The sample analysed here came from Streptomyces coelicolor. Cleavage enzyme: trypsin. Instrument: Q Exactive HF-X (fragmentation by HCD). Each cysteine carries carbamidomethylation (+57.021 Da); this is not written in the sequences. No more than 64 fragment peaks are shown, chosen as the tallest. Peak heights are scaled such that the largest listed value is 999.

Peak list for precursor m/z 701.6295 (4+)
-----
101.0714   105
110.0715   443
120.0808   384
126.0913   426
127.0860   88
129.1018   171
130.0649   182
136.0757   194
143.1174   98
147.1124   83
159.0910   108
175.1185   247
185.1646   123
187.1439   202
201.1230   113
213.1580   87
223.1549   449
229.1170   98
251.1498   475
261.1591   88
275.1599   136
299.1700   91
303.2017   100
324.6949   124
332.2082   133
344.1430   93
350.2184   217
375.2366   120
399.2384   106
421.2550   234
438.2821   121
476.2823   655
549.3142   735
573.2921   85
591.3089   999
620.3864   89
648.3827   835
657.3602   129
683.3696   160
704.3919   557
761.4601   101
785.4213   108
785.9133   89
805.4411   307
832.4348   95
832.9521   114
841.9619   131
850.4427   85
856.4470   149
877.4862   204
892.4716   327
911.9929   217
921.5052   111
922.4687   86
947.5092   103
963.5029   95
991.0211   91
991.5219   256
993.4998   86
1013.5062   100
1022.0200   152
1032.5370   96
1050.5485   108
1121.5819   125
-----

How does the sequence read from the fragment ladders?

The neutral mass of the precursor (m/z 701.6295, 4+) is 2802.489 Da.

Series: y; read from: C-terminus; start: water plus a proton (19.018):
y1 175.1185: +156.1007 = R
y3 375.2366: +200.1181 = possibly L/I + S, or T + V (order not shown)
y4 476.2823: +101.0457 = T
y5 591.3089: +115.0266 = D
y6 704.3919: +113.0830 = L/I
y7 805.4411: +101.0492 = T
y8 892.4716: +87.0305 = S
y9 963.5029: +71.0313 = A
y10 1050.5485: +87.0456 = S
y11 1121.5819: +71.0334 = A
Going from the last y ion to the whole peptide (MH+): 1681.91 = a gap, not read here

Reading from the N-terminal end, the b series starts at a proton (1.007):
b2 251.1498: +250.1425 = possibly H + L/I (order not shown)
b3 350.2184: +99.0686 = V
b4 421.2550: +71.0366 = A
b5 549.3142: +128.0592 = Q
b6 648.3827: +99.0685 = V
b7 761.4601: +113.0774 = L/I
b9 991.5219: +230.0618 = possibly D + D

Between the cleavages of b 991.5219 and y 1121.5819, by the precursor mass: 691.40 = a gap, not read here

From these steps alone: [250.1425]VAQVL[230.0618][691.40]ASASTLDT[200.1181]R. L = Leu or Ile.

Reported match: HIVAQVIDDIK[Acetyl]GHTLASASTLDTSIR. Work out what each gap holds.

HI weighs 250.143, for the gap of 250.1425.
DD weighs 230.054, for the gap of 230.0618.
IK[Acetyl]GHTL weighs 691.402, for the gap of 691.40.
SI weighs 200.116, for the gap of 200.1181.
Peptide mass: 2802.488 Da (calculated).

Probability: 99%
Explained peaks: 591.3089 -> y5 | 648.3827 -> b6 | 549.3142 -> b5 | 476.2823 -> y4 | 704.3919 -> y6 | 251.1498 -> b2 | 223.1549 -> a2 | 110.0715 -> Imm-H | 126.0913 -> Imm-K(ac)-NH3 | 892.4716 -> y8 | 805.4411 -> y7 | 991.5219 -> b9 | 175.1185 -> y1 | 421.2550 -> b4 | 911.9929 -> b17-H2O++ | 350.2184 -> b3 | 877.4862 -> b16++ | 1022.0200 -> y19++ | 275.1599 -> b5++ | 332.2082 -> b3-H2O | 841.9619 -> b15++ | 657.3602 -> b12-H2O++ | 1121.5819 -> y11 | 324.6949 -> b6++ | 185.1646 -> internal-IV-CO | 375.2366 -> y3 | 832.9521 -> b15-H2O++ | 201.1230 -> internal-SI | 785.4213 -> b14++ | 1050.5485 -> y10 | 101.0714 -> Imm-Q | 947.5092 -> b18-H2O++ | 761.4601 -> b7 | 1013.5062 -> y19-NH3++ | 229.1170 -> internal-ID | 143.1174 -> Imm-K(ac) | 1032.5370 -> y10-H2O | 963.5029 -> y9 | 344.1430 -> internal-IDD | 299.1700 -> internal-VAQ | 991.0211 -> b19-H2O++ | 620.3864 -> a6 | 213.1580 -> internal-IV